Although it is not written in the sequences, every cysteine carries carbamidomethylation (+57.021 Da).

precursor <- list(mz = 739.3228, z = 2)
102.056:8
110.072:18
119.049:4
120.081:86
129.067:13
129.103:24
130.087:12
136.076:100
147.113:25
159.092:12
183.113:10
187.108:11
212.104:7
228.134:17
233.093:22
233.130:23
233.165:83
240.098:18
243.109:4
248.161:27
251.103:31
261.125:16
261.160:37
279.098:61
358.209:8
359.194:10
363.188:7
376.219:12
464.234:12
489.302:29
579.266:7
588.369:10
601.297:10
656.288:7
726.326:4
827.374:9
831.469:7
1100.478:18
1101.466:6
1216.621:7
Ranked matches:
1. YDVGTDTFDTSEK - 99%
Monoisotopic mass: 1476.6256 Da; Precursor error: +3.7 ppm; Explained intensity: 49%; Bonds covered: 8 of 12; Measured neutral mass: 1476.631 Da; Stretches of unproven order: Y1-D2, G4-D6, S11-E12
Explained peaks:
102.056:8 "imm. E"
110.072:18 "unassigned"
119.049:4 "unassigned"
120.081:86 "imm. F"
129.067:13 "unassigned"
129.103:24 "y1-H2O"
130.087:12 "y1-NH3"
136.076:100 "imm. Y"
147.113:25 "y1"
159.092:12 "unassigned"
183.113:10 "unassigned"
187.108:11 "unassigned"
212.104:7 "unassigned"
228.134:17 "unassigned"
233.093:22 "unassigned"
233.130:23 "unassigned"
233.165:83 "unassigned"
240.098:18 "unassigned"
243.109:4 "unassigned"
248.161:27 "unassigned"
251.103:31 "a2"
261.125:16 "unassigned"
261.160:37 "unassigned"
279.098:61 "b2"
358.209:8 "unassigned"
359.194:10 "unassigned"
363.188:7 "y3"
376.219:12 "unassigned"
464.234:12 "y4"
489.302:29 "unassigned"
579.266:7 "y5"
588.369:10 "unassigned"
601.297:10 "unassigned"
656.288:7 "unassigned"
726.326:4 "y6"
827.374:9 "y7"
831.469:7 "unassigned"
1100.478:18 "y10"
1101.466:6 "unassigned"
1216.621:7 "unassigned"

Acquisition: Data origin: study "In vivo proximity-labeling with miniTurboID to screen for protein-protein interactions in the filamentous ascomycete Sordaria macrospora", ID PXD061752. The biological material was derived from Sordaria macrospora. Conditions of this sample: material: mycelium, biotin affinity-enriched proteins; medium: Biomalt maize medium. For digestion, trypsin was used. Measurements were performed with Q Exactive HF as the instrument. The software merged each recognised isotope cluster into one peak at charge 1.